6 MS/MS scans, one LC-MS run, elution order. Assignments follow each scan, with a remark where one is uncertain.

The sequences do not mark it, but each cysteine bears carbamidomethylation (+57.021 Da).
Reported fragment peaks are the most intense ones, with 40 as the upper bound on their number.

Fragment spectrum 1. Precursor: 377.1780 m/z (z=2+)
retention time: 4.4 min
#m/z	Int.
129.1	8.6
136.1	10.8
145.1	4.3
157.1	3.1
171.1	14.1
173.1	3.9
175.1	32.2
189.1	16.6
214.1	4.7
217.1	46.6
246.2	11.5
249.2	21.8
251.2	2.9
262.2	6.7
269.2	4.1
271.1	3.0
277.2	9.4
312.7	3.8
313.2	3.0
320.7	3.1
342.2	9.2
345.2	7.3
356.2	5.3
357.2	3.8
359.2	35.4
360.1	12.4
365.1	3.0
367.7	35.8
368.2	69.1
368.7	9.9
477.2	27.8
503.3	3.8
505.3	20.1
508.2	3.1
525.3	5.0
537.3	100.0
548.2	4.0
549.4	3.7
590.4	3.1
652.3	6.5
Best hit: TFGDSAR
Certainty: 50%
Other candidates: something else, probability 50%
What each peak is: 157.1 -> y1-H2O, 175.1 -> y1, 246.2 -> y2, 249.2 -> b2, 368.2 -> prec-H2O^2, 505.3 -> y5, 508.2 -> b5, 652.3 -> y6

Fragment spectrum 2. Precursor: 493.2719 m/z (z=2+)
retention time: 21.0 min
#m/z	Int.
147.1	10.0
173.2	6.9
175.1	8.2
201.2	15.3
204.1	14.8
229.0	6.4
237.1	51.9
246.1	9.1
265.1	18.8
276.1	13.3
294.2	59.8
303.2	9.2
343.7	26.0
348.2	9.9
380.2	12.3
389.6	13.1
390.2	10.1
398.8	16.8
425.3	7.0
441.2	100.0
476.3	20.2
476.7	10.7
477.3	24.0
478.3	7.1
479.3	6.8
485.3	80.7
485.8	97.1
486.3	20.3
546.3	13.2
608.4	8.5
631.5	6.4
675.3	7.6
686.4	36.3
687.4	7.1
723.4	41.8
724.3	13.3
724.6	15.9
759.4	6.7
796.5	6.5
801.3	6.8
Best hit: none found

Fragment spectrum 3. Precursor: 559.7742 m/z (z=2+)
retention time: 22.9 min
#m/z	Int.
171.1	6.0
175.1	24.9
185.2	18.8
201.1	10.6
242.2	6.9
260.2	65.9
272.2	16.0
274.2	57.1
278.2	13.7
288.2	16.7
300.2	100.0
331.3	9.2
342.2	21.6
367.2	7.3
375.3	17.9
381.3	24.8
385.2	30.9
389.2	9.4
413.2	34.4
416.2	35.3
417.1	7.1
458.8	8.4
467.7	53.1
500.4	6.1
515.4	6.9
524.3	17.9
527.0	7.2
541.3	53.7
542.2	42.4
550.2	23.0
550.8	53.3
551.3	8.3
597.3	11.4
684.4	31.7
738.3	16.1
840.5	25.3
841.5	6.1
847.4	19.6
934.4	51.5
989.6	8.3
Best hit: ALSYSTDPHK
Certainty: 95%
Other candidates: none
Modifications: none
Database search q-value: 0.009
What each peak is: 185.2 -> b2, 272.2 -> b3, 381.3 -> y3, 458.8 -> y8-H2O^2, 467.7 -> y8^2, 515.4 -> y9-H2O^2, 524.3 -> y9^2, 550.8 -> prec-H2O^2, 597.3 -> y5, 684.4 -> y6, 738.3 -> b7, 847.4 -> y7, 934.4 -> y8

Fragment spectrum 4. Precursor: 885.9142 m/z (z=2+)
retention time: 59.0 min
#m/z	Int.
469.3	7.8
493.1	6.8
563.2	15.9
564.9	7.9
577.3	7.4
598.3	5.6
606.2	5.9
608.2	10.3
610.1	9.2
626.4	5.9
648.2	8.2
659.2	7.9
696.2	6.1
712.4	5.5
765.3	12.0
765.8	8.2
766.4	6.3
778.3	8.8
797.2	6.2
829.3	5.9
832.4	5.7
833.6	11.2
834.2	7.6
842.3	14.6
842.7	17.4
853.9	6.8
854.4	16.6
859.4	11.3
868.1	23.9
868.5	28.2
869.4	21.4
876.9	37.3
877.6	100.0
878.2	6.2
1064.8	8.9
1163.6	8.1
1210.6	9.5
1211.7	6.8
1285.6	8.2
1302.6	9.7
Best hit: QLEDFNVKQDEYSR
Certainty: 55%
Other candidates: something else, probability 45%
What each peak is: 469.3 -> b4-NH3, 765.3 -> y12^2, 797.2 -> y6, 829.3 -> b7-NH3, 876.9 -> prec-H2O^2, 1285.6 -> y10

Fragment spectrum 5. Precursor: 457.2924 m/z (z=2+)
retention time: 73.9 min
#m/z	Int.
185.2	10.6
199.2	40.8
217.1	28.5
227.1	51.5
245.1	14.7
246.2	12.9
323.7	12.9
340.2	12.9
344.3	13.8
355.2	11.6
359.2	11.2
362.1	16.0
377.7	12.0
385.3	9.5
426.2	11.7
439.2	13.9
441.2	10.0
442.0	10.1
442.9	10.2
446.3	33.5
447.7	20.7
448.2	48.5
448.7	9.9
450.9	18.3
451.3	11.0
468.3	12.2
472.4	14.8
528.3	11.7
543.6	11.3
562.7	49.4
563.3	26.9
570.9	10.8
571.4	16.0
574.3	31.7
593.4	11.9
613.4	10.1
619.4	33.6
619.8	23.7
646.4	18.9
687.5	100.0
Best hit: LLLQSLAR
Certainty: 85%
Other candidates: something else, probability 15%
Modifications: none
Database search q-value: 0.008
What each peak is: 199.2 -> a2, 227.1 -> b2, 246.2 -> y2, 340.2 -> b3, 344.3 -> y6^2, 359.2 -> y3, 446.3 -> y4, 448.2 -> prec-H2O^2, 451.3 -> b4-NH3, 468.3 -> b4, 574.3 -> y5, 687.5 -> y6

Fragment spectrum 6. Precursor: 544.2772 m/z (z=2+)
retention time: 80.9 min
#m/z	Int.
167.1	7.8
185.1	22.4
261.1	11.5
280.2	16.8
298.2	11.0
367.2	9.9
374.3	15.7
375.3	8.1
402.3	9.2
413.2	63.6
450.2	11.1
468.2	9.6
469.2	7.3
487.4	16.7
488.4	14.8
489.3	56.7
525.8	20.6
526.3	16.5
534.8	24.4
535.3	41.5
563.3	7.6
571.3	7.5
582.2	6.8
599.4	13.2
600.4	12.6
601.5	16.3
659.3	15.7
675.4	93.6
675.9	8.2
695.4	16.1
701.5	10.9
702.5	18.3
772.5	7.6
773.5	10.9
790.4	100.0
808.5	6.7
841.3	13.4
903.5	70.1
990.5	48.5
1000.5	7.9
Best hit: PSIDWSNLR
Certainty: 90%
Other candidates: none
Modifications: none
What each peak is: 167.1 -> b2-H2O, 185.1 -> b2, 280.2 -> b3-H2O, 298.2 -> b3, 402.3 -> y3, 413.2 -> b4, 489.3 -> y4, 535.3 -> prec-H2O^2, 571.3 -> a5, 582.2 -> b5-NH3, 599.4 -> b5, 675.4 -> y5, 790.4 -> y6, 903.5 -> y7, 990.5 -> y8

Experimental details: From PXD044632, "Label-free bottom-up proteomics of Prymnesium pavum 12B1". The sample under study is from Prymnesium parvum. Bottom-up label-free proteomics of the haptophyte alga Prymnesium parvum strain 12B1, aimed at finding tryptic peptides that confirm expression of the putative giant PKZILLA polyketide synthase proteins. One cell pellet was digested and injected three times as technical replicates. The sample: strain: 12B1; material: lyophilized cell pellet; extract: tryptic peptides (urea/SDS lysate). Proteins were cut into peptides with trypsin. Mass spectrometer: Orbitrap Fusion. Fragmentation method: CID. Fragment tolerance: 0.5 m/z.